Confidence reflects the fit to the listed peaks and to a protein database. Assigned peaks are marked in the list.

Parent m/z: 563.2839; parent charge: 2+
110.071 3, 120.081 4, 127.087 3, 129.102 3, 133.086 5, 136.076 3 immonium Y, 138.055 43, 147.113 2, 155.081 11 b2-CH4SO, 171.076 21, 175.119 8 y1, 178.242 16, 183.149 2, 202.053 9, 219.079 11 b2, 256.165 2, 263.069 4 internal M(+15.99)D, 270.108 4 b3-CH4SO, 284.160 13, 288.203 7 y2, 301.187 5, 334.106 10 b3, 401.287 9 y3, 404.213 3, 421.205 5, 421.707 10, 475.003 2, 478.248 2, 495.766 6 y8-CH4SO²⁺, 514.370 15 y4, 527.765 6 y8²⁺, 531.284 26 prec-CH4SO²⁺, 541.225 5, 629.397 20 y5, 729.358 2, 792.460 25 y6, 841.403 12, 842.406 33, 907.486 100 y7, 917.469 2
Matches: {"AM(+15.99)DYDLLLR": "99%"}
Mods: oxidation on M2 | Formula: C49H80N12O16S | Calculated mass: 1124.5536 Da | Intensity explained: 56% | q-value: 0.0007 | Organism: Homo sapiens | Order taken from the database: none

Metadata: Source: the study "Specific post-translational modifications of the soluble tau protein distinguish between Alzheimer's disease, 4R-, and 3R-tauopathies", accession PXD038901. Sample: Homo sapiens. The sample: material: post mortem brain cortex. Proteolysis: trypsin. Spectra were recorded on Orbitrap Fusion Lumos using HCD fragmentation.